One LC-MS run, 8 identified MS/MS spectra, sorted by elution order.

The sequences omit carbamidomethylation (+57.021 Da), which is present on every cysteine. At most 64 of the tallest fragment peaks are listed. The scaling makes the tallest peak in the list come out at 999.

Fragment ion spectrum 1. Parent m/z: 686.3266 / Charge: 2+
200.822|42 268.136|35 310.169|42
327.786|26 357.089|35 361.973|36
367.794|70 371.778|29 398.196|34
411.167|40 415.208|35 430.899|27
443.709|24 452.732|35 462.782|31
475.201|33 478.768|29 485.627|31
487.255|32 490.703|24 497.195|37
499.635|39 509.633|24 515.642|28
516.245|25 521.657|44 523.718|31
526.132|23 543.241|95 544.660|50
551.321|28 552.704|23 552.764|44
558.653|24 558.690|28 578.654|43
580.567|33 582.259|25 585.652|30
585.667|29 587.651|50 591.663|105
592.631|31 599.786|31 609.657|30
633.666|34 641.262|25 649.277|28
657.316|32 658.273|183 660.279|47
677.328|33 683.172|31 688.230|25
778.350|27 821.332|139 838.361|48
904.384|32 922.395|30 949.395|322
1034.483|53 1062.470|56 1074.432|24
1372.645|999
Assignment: RQEEDYQLYK (0.99)
Formula: C60H90N16O21 | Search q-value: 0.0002 | Order taken from the database: R1-E4, Y9-K10
Marked peaks:
200.822|42[unknown] 268.136|35[b2-NH3] 310.169|42[y2]
327.786|26[unknown] 357.089|35[unknown] 361.973|36[unknown]
367.794|70[unknown] 371.778|29[unknown] 398.196|34[unknown]
411.167|40[b6 2+] 415.208|35[y6 2+] 430.899|27[unknown]
443.709|24[unknown] 452.732|35[unknown] 462.782|31[unknown]
475.201|33[b7 2+] 478.768|29[unknown] 485.627|31[unknown]
487.255|32[unknown] 490.703|24[unknown] 497.195|37[unknown]
499.635|39[unknown] 509.633|24[unknown] 515.642|28[unknown]
516.245|25[unknown] 521.657|44[unknown] 523.718|31[unknown]
526.132|23[unknown] 543.241|95[b4] 544.660|50[unknown]
551.321|28[y4] 552.704|23[unknown] 552.764|44[unknown]
558.653|24[unknown] 558.690|28[unknown] 578.654|43[unknown]
580.567|33[unknown] 582.259|25[unknown] 585.652|30[unknown]
585.667|29[unknown] 587.651|50[unknown] 591.663|105[unknown]
592.631|31[unknown] 599.786|31[unknown] 609.657|30[unknown]
633.666|34[unknown] 641.262|25[b5-NH3] 649.277|28[unknown]
657.316|32[unknown] 658.273|183[b5] 660.279|47[unknown]
677.328|33[precursor-H2O 2+] 683.172|31[unknown] 688.230|25[unknown]
778.350|27[unknown] 821.332|139[b6] 838.361|48[unknown]
904.384|32[unknown] 922.395|30[unknown] 949.395|322[b7]
1034.483|53[a8] 1062.470|56[b8] 1074.432|24[unknown]
1372.645|999[unknown]

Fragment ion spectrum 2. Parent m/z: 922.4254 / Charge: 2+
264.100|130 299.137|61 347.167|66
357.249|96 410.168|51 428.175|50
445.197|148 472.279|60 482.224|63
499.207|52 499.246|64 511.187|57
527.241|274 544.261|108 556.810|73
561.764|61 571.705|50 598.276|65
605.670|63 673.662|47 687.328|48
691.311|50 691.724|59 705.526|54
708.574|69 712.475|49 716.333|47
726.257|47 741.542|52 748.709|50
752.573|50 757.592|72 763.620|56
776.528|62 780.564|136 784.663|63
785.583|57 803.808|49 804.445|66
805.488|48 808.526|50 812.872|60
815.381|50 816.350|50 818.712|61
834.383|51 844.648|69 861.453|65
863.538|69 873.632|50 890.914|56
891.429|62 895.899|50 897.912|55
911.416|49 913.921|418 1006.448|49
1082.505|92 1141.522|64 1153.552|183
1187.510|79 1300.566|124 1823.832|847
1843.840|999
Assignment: QSTQVM[+15.9949]AASM[+15.9949]SAFDPLK (0.90)
Formula: C77H126N20O28S2 | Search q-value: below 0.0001 | Order taken from the database: Q1-Q4, A8-F13, P15-K17
Marked peaks:
264.100|130[unknown] 299.137|61[b3-H2O] 347.167|66[unknown]
357.249|96[y3] 410.168|51[unknown] 428.175|50[b4-NH3]
445.197|148[b4] 472.279|60[y4] 482.224|63[unknown]
499.207|52[unknown] 499.246|64[unknown] 511.187|57[unknown]
527.241|274[b5-NH3] 544.261|108[unknown] 556.810|73[unknown]
561.764|61[unknown] 571.705|50[unknown] 598.276|65[unknown]
605.670|63[unknown] 673.662|47[unknown] 687.328|48[unknown]
691.311|50[b6] 691.724|59[unknown] 705.526|54[unknown]
708.574|69[unknown] 712.475|49[unknown] 716.333|47[unknown]
726.257|47[unknown] 741.542|52[unknown] 748.709|50[unknown]
752.573|50[unknown] 757.592|72[unknown] 763.620|56[unknown]
776.528|62[unknown] 780.564|136[unknown] 784.663|63[unknown]
785.583|57[unknown] 803.808|49[unknown] 804.445|66[unknown]
805.488|48[unknown] 808.526|50[unknown] 812.872|60[unknown]
815.381|50[b8-H2O] 816.350|50[b8-NH3] 818.712|61[unknown]
834.383|51[unknown] 844.648|69[unknown] 861.453|65[unknown]
863.538|69[unknown] 873.632|50[unknown] 890.914|56[unknown]
891.429|62[unknown] 895.899|50[unknown] 897.912|55[unknown]
911.416|49[unknown] 913.921|418[precursor-NH3 2+] 1006.448|49[unknown]
1082.505|92[y10] 1141.522|64[unknown] 1153.552|183[y11]
1187.510|79[unknown] 1300.566|124[y12] 1823.832|847[unknown]
1843.840|999[precursor]

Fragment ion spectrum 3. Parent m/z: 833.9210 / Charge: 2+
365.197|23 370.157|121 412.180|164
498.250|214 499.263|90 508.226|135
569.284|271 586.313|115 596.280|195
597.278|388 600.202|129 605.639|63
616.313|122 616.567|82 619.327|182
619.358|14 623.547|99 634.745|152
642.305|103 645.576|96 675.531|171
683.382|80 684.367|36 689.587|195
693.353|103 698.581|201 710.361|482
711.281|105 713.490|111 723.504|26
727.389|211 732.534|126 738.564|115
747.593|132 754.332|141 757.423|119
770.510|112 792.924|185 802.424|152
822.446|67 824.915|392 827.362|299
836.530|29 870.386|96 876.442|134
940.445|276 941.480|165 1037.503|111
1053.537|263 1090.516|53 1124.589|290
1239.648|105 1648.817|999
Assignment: QATEIAILNANYM[+15.9949]AK (0.90)
Formula: C72H119N19O24S | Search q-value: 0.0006 | Order taken from the database: Q1-E4, I5-A6, N9-K15
Marked peaks:
365.197|23[unknown] 370.157|121[unknown] 412.180|164[b4-H2O]
498.250|214[unknown] 499.263|90[unknown] 508.226|135[unknown]
569.284|271[unknown] 586.313|115[unknown] 596.280|195[unknown]
597.278|388[b6-NH3] 600.202|129[unknown] 605.639|63[unknown]
616.313|122[unknown] 616.567|82[unknown] 619.327|182[y11 2+]
619.358|14[unknown] 623.547|99[unknown] 634.745|152[unknown]
642.305|103[unknown] 645.576|96[unknown] 675.531|171[unknown]
683.382|80[unknown] 684.367|36[unknown] 689.587|195[unknown]
693.353|103[unknown] 698.581|201[unknown] 710.361|482[b7-NH3]
711.281|105[unknown] 713.490|111[unknown] 723.504|26[unknown]
727.389|211[b7] 732.534|126[unknown] 738.564|115[unknown]
747.593|132[unknown] 754.332|141[unknown] 757.423|119[unknown]
770.510|112[unknown] 792.924|185[unknown] 802.424|152[unknown]
822.446|67[unknown] 824.915|392[precursor-H2O 2+] 827.362|299[y7]
836.530|29[unknown] 870.386|96[unknown] 876.442|134[y8-CH4SO]
940.445|276[y8] 941.480|165[unknown] 1037.503|111[unknown]
1053.537|263[y9] 1090.516|53[unknown] 1124.589|290[unknown]
1239.648|105[unknown] 1648.817|999[unknown]

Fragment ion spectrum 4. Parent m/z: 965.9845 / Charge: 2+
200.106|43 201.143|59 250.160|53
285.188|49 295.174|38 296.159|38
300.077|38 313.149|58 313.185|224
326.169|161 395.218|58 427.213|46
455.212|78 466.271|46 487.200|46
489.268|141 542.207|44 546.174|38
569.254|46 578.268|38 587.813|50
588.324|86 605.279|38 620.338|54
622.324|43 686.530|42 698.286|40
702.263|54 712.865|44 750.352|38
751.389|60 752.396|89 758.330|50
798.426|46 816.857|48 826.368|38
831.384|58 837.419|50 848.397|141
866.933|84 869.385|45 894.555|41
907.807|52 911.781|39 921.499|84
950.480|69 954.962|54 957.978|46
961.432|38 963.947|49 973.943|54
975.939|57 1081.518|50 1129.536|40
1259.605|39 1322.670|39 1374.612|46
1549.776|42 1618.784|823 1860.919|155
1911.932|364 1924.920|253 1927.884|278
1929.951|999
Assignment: QAIPLDENEGIYVQDVK (0.90)
Formula: C85H135N21O30 | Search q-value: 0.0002 | Order taken from the database: Q1-A2, P4-E9, G10-I11, Q14-K17
Marked peaks:
200.106|43[b2] 201.143|59[unknown] 250.160|53[unknown]
285.188|49[a3] 295.174|38[b3-H2O] 296.159|38[b3-NH3]
300.077|38[unknown] 313.149|58[unknown] 313.185|224[b3]
326.169|161[internal PLD] 395.218|58[unknown] 427.213|46[unknown]
455.212|78[internal PLDE] 466.271|46[unknown] 487.200|46[unknown]
489.268|141[y4] 542.207|44[unknown] 546.174|38[unknown]
569.254|46[internal PLDEN] 578.268|38[unknown] 587.813|50[unknown]
588.324|86[y5] 605.279|38[unknown] 620.338|54[b6-H2O]
622.324|43[unknown] 686.530|42[unknown] 698.286|40[unknown]
702.263|54[unknown] 712.865|44[unknown] 750.352|38[b7-NH3]
751.389|60[y6] 752.396|89[unknown] 758.330|50[unknown]
798.426|46[unknown] 816.857|48[unknown] 826.368|38[unknown]
831.384|58[unknown] 837.419|50[unknown] 848.397|141[unknown]
866.933|84[unknown] 869.385|45[unknown] 894.555|41[unknown]
907.807|52[unknown] 911.781|39[unknown] 921.499|84[y8]
950.480|69[unknown] 954.962|54[unknown] 957.978|46[unknown]
961.432|38[unknown] 963.947|49[unknown] 973.943|54[unknown]
975.939|57[unknown] 1081.518|50[unknown] 1129.536|40[unknown]
1259.605|39[unknown] 1322.670|39[unknown] 1374.612|46[unknown]
1549.776|42[unknown] 1618.784|823[y14] 1860.919|155[unknown]
1911.932|364[unknown] 1924.920|253[unknown] 1927.884|278[unknown]
1929.951|999[unknown]

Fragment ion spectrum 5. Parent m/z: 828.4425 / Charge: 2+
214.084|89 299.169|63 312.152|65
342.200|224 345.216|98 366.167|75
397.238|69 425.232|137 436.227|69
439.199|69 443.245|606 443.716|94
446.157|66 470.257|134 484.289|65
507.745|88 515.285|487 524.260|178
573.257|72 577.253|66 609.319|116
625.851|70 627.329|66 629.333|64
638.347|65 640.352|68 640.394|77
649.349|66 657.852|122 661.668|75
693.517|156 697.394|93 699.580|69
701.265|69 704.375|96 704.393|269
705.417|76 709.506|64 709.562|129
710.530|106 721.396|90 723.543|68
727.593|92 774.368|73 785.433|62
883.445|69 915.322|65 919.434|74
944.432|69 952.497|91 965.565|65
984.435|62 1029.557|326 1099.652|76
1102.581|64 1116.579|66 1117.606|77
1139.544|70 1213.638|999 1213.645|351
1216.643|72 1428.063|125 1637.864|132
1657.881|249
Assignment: LDLTPSPEVPLSIM[+15.9949]K (0.90)
Formula: C74H126N16O24S | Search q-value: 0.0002 | Order taken from the database: L1-L3, P7-V9, P10-K15
Marked peaks:
214.084|89[unknown] 299.169|63[unknown] 312.152|65[unknown]
342.200|224[b3] 345.216|98[unknown] 366.167|75[unknown]
397.238|69[unknown] 425.232|137[b4-H2O] 436.227|69[unknown]
439.199|69[unknown] 443.245|606[b4] 443.716|94[unknown]
446.157|66[unknown] 470.257|134[unknown] 484.289|65[unknown]
507.745|88[unknown] 515.285|487[y9 2+] 524.260|178[unknown]
573.257|72[unknown] 577.253|66[unknown] 609.319|116[b6-H2O]
625.851|70[y12-CH4SO 2+] 627.329|66[b6] 629.333|64[unknown]
638.347|65[unknown] 640.352|68[unknown] 640.394|77[y6-CH4SO]
649.349|66[y12-NH3 2+] 657.852|122[y12 2+] 661.668|75[unknown]
693.517|156[unknown] 697.394|93[unknown] 699.580|69[unknown]
701.265|69[unknown] 704.375|96[unknown] 704.393|269[y6]
705.417|76[unknown] 709.506|64[unknown] 709.562|129[unknown]
710.530|106[unknown] 721.396|90[unknown] 723.543|68[unknown]
727.593|92[unknown] 774.368|73[unknown] 785.433|62[unknown]
883.445|69[unknown] 915.322|65[unknown] 919.434|74[unknown]
944.432|69[unknown] 952.497|91[b9] 965.565|65[y9-CH4SO]
984.435|62[unknown] 1029.557|326[y9] 1099.652|76[unknown]
1102.581|64[unknown] 1116.579|66[y10] 1117.606|77[unknown]
1139.544|70[unknown] 1213.638|999[unknown] 1213.645|351[y11]
1216.643|72[unknown] 1428.063|125[unknown] 1637.864|132[unknown]
1657.881|249[unknown]

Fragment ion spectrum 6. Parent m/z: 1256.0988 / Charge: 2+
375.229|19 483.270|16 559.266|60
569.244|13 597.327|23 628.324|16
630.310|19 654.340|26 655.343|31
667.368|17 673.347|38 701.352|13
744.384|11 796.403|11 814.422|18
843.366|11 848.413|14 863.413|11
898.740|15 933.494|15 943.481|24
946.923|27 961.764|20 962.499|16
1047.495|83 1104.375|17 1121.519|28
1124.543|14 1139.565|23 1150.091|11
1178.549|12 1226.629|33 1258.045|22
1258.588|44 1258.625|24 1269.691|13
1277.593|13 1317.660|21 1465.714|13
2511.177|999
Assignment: LASGETIAAFCLTEPSSGSDAASIR (0.90)
Formula: C105H171N29O40S | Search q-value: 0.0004 | Order taken from the database: L1-T6, I7-A9, F10-C11, T13-E14, P15-S16, S17-A22, S23-R25
Marked peaks:
375.229|19[y3] 483.270|16[unknown] 559.266|60[b6]
569.244|13[unknown] 597.327|23[unknown] 628.324|16[unknown]
630.310|19[unknown] 654.340|26[b7-H2O] 655.343|31[unknown]
667.368|17[unknown] 673.347|38[unknown] 701.352|13[y7-H2O]
744.384|11[unknown] 796.403|11[unknown] 814.422|18[b9]
843.366|11[unknown] 848.413|14[unknown] 863.413|11[y9]
898.740|15[unknown] 933.494|15[unknown] 943.481|24[b10-H2O]
946.923|27[unknown] 961.764|20[unknown] 962.499|16[unknown]
1047.495|83[y11] 1104.375|17[unknown] 1121.519|28[b11]
1124.543|14[unknown] 1139.565|23[unknown] 1150.091|11[unknown]
1178.549|12[unknown] 1226.629|33[unknown] 1258.045|22[unknown]
1258.588|44[unknown] 1258.625|24[unknown] 1269.691|13[unknown]
1277.593|13[y13] 1317.660|21[unknown] 1465.714|13[unknown]
2511.177|999[precursor]

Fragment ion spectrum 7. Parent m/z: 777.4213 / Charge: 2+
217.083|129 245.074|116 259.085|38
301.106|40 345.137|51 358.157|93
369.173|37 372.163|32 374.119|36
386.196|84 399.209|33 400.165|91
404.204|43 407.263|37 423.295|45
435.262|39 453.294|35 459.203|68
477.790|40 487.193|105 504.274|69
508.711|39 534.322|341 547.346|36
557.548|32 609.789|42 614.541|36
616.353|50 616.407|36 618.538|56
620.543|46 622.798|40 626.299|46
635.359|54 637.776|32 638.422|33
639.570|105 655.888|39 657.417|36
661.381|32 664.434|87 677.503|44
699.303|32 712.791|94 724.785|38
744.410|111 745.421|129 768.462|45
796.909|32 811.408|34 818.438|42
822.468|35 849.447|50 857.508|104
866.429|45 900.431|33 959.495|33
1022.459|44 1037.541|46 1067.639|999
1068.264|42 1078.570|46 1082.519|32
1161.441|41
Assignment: DELEPLLQLVEQK (0.90)
Formula: C69H116N16O24 | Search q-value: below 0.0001 | Order taken from the database: D1-E2, P5-L6, L7-K13
Marked peaks:
217.083|129[a2] 245.074|116[b2] 259.085|38[unknown]
301.106|40[unknown] 345.137|51[unknown] 358.157|93[b3]
369.173|37[unknown] 372.163|32[unknown] 374.119|36[unknown]
386.196|84[y3-H2O] 399.209|33[unknown] 400.165|91[unknown]
404.204|43[unknown] 407.263|37[unknown] 423.295|45[unknown]
435.262|39[unknown] 453.294|35[unknown] 459.203|68[unknown]
477.790|40[unknown] 487.193|105[unknown] 504.274|69[unknown]
508.711|39[unknown] 534.322|341[y9 2+] 547.346|36[unknown]
557.548|32[unknown] 609.789|42[unknown] 614.541|36[unknown]
616.353|50[unknown] 616.407|36[unknown] 618.538|56[unknown]
620.543|46[unknown] 622.798|40[unknown] 626.299|46[unknown]
635.359|54[unknown] 637.776|32[unknown] 638.422|33[unknown]
639.570|105[unknown] 655.888|39[unknown] 657.417|36[unknown]
661.381|32[unknown] 664.434|87[internal PLLQLV] 677.503|44[unknown]
699.303|32[unknown] 712.791|94[unknown] 724.785|38[unknown]
744.410|111[unknown] 745.421|129[unknown] 768.462|45[unknown]
796.909|32[unknown] 811.408|34[unknown] 818.438|42[unknown]
822.468|35[unknown] 849.447|50[unknown] 857.508|104[y7]
866.429|45[unknown] 900.431|33[unknown] 959.495|33[unknown]
1022.459|44[unknown] 1037.541|46[unknown] 1067.639|999[y9]
1068.264|42[unknown] 1078.570|46[unknown] 1082.519|32[unknown]
1161.441|41[unknown]

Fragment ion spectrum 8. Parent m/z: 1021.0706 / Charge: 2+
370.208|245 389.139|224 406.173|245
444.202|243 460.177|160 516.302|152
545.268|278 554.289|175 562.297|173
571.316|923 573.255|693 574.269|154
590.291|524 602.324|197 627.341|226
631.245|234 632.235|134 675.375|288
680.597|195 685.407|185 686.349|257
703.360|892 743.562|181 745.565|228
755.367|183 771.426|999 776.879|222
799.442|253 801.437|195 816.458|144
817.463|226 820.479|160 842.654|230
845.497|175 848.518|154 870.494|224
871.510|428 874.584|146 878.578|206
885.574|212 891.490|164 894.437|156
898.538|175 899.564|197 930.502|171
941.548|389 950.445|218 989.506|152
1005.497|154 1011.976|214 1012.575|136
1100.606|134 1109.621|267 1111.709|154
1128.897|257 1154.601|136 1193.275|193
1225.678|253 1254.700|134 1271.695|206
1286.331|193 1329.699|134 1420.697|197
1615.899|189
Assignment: ALNAGYILNGLAVSIPGLER (0.90)
Formula: C92H153N25O27 | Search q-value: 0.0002 | Order taken from the database: A1-A4, G5-Y6, G10-L11, S14-I15, P16-R20
Marked peaks:
370.208|245[b4] 389.139|224[unknown] 406.173|245[internal NAGY]
444.202|243[unknown] 460.177|160[unknown] 516.302|152[unknown]
545.268|278[unknown] 554.289|175[y5-NH3] 562.297|173[a6]
571.316|923[y5] 573.255|693[unknown] 574.269|154[unknown]
590.291|524[b6] 602.324|197[unknown] 627.341|226[unknown]
631.245|234[unknown] 632.235|134[unknown] 675.375|288[unknown]
680.597|195[unknown] 685.407|185[unknown] 686.349|257[b7-NH3]
703.360|892[unknown] 743.562|181[unknown] 745.565|228[unknown]
755.367|183[unknown] 771.426|999[y7] 776.879|222[unknown]
799.442|253[b8-NH3] 801.437|195[unknown] 816.458|144[b8]
817.463|226[unknown] 820.479|160[unknown] 842.654|230[unknown]
845.497|175[unknown] 848.518|154[unknown] 870.494|224[y8]
871.510|428[unknown] 874.584|146[unknown] 878.578|206[unknown]
885.574|212[unknown] 891.490|164[unknown] 894.437|156[unknown]
898.538|175[unknown] 899.564|197[unknown] 930.502|171[b9]
941.548|389[y9] 950.445|218[unknown] 989.506|152[unknown]
1005.497|154[unknown] 1011.976|214[unknown] 1012.575|136[precursor-NH3 2+]
1100.606|134[b11] 1109.621|267[unknown] 1111.709|154[unknown]
1128.897|257[unknown] 1154.601|136[b12-NH3] 1193.275|193[unknown]
1225.678|253[y12] 1254.700|134[unknown] 1271.695|206[unknown]
1286.331|193[unknown] 1329.699|134[unknown] 1420.697|197[unknown]
1615.899|189[unknown]

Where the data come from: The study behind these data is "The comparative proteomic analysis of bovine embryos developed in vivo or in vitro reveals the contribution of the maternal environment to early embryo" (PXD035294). Material from Bos taurus was analysed. Proteins were digested with trypsin. Measurements were performed with timsTOF as the instrument.